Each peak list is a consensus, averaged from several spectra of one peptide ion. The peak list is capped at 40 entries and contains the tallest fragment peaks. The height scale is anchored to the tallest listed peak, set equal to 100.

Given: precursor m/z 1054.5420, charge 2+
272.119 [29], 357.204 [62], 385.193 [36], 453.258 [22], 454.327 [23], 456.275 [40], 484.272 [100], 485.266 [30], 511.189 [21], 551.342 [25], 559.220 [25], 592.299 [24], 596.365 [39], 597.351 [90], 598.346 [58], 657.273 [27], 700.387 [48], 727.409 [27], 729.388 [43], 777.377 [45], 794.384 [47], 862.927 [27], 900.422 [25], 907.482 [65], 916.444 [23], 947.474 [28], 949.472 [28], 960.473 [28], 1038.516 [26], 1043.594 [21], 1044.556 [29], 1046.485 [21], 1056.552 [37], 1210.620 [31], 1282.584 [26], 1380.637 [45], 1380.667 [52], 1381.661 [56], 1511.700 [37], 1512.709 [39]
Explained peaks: 794.384 -> y(7); 907.482 -> y(8); 1038.516 -> y(9); 1380.667 -> y(13); 1511.700 -> y(14); 947.474 -> y(18)^2+; 272.119 -> b(3); 385.193 -> b(4); 484.272 -> b(5); 597.351 -> b(6); 900.422 -> b(9); 777.377 -> y(7)-17; 357.204 -> a(4); 456.275 -> a(5); 598.346 -> b(6) isotope; 1381.661 -> y(13) isotope; 1512.709 -> y(14) isotope
Best match: N(deam)VGIVLMGDGLMIQEGSFVK (high)
Formula: C93H154N22O29S2 | Backbone bonds with an ion: 10 of 19 | From protein: ATP synthase subunit alpha, chloroplastic (atpA, P05022)

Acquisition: The sample under study is from Zea mays. Fragmentation by CID.